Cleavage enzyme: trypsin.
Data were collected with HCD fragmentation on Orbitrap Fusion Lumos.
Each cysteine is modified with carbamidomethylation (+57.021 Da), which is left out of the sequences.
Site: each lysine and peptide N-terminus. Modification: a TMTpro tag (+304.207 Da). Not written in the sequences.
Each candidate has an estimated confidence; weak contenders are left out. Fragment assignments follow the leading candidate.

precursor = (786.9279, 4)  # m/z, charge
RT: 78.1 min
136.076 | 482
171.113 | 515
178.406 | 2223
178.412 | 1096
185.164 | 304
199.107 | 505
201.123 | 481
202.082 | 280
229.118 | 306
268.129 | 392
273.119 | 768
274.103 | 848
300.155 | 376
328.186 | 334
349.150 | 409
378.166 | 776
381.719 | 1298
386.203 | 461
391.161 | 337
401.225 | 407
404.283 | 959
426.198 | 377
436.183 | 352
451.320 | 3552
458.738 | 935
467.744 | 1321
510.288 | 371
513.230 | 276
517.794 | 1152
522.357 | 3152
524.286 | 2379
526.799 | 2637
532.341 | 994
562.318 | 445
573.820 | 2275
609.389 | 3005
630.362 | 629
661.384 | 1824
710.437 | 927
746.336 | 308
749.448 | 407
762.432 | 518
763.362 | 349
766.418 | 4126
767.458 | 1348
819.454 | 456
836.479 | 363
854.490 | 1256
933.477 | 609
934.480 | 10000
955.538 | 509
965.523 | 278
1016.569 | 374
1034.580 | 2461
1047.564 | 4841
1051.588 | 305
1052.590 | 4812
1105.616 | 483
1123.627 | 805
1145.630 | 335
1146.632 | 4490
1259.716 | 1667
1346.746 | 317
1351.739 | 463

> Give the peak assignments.
  451.320 y1 +K
  522.357 y2 +A
  609.389 y3 +S
  710.437 y4 +T
  767.458 y5 +G
  854.490 y6 +S
  955.538 y7 +T
  1052.590 y8 +P
  526.799 y8^2
  1123.627 y9 +A
  562.318 y9^2
  1351.739 y11 +DL
  404.283 b1 +V
  532.341 b2 +Q
  661.384 b3 +E
  762.432 b4 +T
  819.454 b5 +G
  934.480 b6 +D
  1047.564 b7 +I
  1146.632 b8 +V
  1259.716 b9 +I
  1346.746 b10 +S
  749.448 y5-H2O
  836.479 y6-H2O
  1034.580 y8-H2O
  517.794 y8-H2O^2
  1105.616 y9-H2O
  171.113 internal-PT-CO
  199.107 internal-PT
  201.123 internal-IS
  202.082 internal-SN
  229.118 internal-DI
  273.119 internal-SNA
  274.103 internal-TGD
  300.155 internal-DLA
  328.186 internal-DIV
  349.150 internal-NAY
  378.166 internal-YVD
  386.203 internal-ISNA
  436.183 internal-SNAY
  136.076 Imm-Y

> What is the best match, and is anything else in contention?
VQETGDIVISNAYVDLAPTSGTSAK - 99%

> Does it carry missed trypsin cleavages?
Missed sites: 0.

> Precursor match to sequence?
theoretical_mz=786.9285; error=-0.7 ppm.

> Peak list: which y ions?
y1, y2, y3, y4, y5, y6, y7, y8, y9 and y11.